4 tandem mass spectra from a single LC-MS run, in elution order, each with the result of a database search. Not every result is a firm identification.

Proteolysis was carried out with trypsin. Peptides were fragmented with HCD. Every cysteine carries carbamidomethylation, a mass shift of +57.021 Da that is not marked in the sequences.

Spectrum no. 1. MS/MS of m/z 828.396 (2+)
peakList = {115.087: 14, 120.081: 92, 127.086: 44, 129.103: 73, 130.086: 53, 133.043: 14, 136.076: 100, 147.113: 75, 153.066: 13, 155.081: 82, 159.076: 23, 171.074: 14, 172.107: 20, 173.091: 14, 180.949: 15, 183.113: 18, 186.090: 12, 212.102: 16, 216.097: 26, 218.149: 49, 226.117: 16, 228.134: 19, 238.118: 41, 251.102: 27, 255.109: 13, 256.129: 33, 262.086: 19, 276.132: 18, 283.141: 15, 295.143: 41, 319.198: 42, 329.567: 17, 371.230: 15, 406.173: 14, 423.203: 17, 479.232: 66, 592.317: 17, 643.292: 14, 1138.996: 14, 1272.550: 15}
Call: AGPGTNGSQFFICTAK (good, 90%)
Modified residues: only the fixed ones
Share of listed intensity explained: 50%
Observed mass: 1654.777 Da
Explained peaks:
120.081 F immonium
129.103 y1-H2O+
130.086 y1-NH3+
133.043 C(cam) immonium
147.113 y1+
212.102 int. GPG
218.149 y2+
226.117 b3+
238.118 int. PGT-H2O
256.129 int. PGT
283.141 b4+
319.198 y3+
423.203 int. QFF
479.232 y4+
592.317 y5+

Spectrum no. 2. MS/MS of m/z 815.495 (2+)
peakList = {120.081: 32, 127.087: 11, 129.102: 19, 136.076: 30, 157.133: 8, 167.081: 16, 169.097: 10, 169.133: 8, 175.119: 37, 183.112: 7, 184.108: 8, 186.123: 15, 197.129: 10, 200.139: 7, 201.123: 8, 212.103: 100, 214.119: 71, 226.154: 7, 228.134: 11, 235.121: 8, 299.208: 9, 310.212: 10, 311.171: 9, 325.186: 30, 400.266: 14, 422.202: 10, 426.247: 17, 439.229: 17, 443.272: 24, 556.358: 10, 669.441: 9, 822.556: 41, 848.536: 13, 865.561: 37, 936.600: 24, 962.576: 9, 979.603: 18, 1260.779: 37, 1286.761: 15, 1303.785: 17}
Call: GGVLPNINPVLLPK[Carbamyl]R (good, 85%)
Modified residues: carbamylation on K14
Share of listed intensity explained: 45%
Observed mass: 1628.975 Da
Explained peaks:
175.119 y1+
186.123 a3+
214.119 b3+
310.212 int. VLP
311.171 int. NPV
325.186 int. LPN
426.247 y3-NH3+
439.229 int. PNIN
443.272 y3+
556.358 y4+
669.441 y5+
848.536 y7-NH3+
865.561 y7+
962.576 y8-NH3+
979.603 y8+
1286.761 y11-NH3+
1303.785 y11+

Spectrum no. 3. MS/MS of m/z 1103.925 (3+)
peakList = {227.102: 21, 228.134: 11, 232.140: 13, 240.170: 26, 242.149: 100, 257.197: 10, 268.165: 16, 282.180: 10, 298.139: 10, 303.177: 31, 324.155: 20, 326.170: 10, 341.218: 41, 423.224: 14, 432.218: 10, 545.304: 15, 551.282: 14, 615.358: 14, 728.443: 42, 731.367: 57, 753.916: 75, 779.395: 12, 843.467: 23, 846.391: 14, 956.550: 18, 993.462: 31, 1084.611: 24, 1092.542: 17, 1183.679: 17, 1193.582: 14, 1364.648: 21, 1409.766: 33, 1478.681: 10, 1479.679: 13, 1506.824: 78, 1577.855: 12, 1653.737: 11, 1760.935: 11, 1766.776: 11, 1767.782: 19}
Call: K[Carbamyl]LAGDPNLHFVESPALAPPEVQIDIALQQR (speculative, 35%)
Observed mass: 3308.753 Da
Explained peaks:
227.102 int. PE
228.134 int. NL
242.149 int. QI
257.197 a2+
268.165 b2-NH3+
282.180 int. PAL
303.177 y2+
324.155 int. PPE
326.170 int. PEV
341.218 int. VQI
423.224 int. PPEV
551.282 int. PPEVQ
615.358 y5+
728.443 y6+
753.916 y13++
843.467 y7+
956.550 y8+
1084.611 y9+
1183.679 y10+
1409.766 y12+
1506.824 y13+
1577.855 y14+

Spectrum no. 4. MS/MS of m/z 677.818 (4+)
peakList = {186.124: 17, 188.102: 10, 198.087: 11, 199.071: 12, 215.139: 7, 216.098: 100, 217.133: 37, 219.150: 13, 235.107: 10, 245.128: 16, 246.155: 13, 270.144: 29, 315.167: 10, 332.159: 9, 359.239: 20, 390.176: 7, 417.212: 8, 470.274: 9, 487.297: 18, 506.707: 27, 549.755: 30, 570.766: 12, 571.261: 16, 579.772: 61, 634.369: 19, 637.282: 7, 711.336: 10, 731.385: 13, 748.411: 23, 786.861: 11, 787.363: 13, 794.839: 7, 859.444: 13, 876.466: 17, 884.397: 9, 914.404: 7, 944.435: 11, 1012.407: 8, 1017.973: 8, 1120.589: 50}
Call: TNVFDPFSLDLWDPFQNFQLAR + a calcium ion in place of two protons (+37.947 Da) (site open) (good, 90%)
Observed mass: 2707.243 Da
Explained peaks:
188.102 a2+
198.087 b2-H2O+
199.071 b2-NH3+
216.098 b2+
217.133 int. PF-CO
235.107 int. FS
245.128 int. PF
246.155 y2+
315.167 b3+
332.159 int. PFS
359.239 y3+
390.176 int. FQN
470.274 y4-NH3+
487.297 y4+
634.369 y5+
637.282 y10++
731.385 y6-NH3+
748.411 y6+
786.861 y12++
787.363 y12++ M+1
859.444 y7-NH3+
876.466 y7+
944.435 y15++
1017.973 y16++
1120.589 y9+